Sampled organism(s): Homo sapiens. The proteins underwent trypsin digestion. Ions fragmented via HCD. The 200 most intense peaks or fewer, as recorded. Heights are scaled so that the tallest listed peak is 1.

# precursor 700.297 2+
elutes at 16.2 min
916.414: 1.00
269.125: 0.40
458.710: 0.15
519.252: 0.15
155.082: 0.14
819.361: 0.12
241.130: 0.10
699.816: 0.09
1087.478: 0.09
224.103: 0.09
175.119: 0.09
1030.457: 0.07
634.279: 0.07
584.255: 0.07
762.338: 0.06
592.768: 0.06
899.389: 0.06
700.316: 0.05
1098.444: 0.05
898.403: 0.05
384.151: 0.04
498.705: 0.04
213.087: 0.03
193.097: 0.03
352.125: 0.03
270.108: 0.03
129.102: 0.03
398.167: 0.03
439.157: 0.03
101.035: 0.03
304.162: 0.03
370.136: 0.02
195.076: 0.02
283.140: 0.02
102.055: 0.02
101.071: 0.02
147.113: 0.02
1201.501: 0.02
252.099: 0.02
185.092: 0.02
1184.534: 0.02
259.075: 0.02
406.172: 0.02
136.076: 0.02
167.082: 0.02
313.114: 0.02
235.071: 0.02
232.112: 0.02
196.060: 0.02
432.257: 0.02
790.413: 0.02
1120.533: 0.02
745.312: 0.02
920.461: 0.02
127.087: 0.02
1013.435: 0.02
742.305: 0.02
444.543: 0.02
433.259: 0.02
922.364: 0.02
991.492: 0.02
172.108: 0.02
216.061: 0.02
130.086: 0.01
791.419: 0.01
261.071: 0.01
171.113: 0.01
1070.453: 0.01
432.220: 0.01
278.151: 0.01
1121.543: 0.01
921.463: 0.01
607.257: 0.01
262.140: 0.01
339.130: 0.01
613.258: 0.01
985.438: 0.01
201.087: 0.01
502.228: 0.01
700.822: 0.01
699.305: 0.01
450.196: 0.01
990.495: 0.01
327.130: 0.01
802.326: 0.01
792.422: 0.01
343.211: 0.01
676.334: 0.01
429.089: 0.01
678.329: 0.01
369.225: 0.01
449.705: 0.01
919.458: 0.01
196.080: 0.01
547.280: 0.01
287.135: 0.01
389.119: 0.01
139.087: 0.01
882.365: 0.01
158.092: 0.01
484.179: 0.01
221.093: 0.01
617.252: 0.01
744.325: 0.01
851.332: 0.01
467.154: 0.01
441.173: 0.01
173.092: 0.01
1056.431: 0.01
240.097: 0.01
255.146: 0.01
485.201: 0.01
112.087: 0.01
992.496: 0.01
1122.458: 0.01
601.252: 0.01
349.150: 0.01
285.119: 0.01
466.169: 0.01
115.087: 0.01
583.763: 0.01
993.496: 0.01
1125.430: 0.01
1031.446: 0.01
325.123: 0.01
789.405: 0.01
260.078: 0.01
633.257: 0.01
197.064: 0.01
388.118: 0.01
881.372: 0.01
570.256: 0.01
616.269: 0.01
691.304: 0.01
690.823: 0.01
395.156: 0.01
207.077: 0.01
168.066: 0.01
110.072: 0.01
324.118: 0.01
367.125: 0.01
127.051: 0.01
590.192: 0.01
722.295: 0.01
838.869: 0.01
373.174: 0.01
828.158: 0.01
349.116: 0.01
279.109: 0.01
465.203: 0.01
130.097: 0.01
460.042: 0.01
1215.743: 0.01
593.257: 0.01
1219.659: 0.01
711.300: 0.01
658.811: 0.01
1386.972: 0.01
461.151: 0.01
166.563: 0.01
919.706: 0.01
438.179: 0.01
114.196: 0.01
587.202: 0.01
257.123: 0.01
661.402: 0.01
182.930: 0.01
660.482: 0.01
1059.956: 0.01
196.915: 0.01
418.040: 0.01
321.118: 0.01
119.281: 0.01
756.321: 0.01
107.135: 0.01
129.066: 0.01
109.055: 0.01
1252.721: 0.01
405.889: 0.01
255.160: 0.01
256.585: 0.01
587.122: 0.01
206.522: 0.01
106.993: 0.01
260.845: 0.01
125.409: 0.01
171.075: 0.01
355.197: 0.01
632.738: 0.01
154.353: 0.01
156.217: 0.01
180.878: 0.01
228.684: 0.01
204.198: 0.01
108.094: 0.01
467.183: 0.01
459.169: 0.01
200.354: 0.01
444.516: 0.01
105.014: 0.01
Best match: (+43.01)-GDPGNPGQDSQER [near certain]
Modified residues: carbamylation on the N-terminus
Calculated mass: 1398.5760 Da
Backbone bonds with an ion: 12 of 12
From protein: Collagen alpha-3(VI) chain (COL6A3, P12111)
Protein's organism: Homo sapiens
Stretches of unproven order: none
Peak assignments: 175.119 (y1+), 304.162 (y2+), 432.220 (y3+), 519.252 (y4+), 634.279 (y5+), 762.338 (y6+), 819.361 (y7+), 916.414 (y8+), 458.710 (y8++), 1030.457 (y9+), 1087.478 (y10+), 1184.534 (y11+), 592.768 (y11++), 101.035 (b1+), 216.061 (b2+), 313.114 (b3+), 370.136 (b4+), 484.179 (b5+), 158.092 (y1-NH3+), 287.135 (y2-NH3+), 502.228 (y4-NH3+), 616.269 (y5-H2O+), 617.252 (y5-NH3+), 744.325 (y6-H2O+), 745.312 (y6-NH3+), 802.326 (y7-NH3+), 898.403 (y8-H2O+), 899.389 (y8-NH3+), 449.705 (y8-H2O++), 450.196 (y8-NH3++), 1013.435 (y9-NH3+), 1070.453 (y10-NH3+), 583.763 (y11-H2O++), 584.255 (y11-NH3++), 352.125 (b4-H2O+), 466.169 (b5-H2O+), 467.154 (b5-NH3+), 285.119 (a3+), 127.087 (internal PG-CO), 155.082 (internal PG), 185.092 (internal DP-CO), 213.087 (internal DP), 269.125 (internal PGN), 270.108 (internal DPG), 283.140 (internal PGQ), 384.151 (internal DPGN), 398.167 (internal PGQD), 485.201 (internal PGQDS), 613.258 (internal PGQDSQ), 101.071 (immonium Q), 102.055 (immonium E), 112.087 (immonium R-NH3)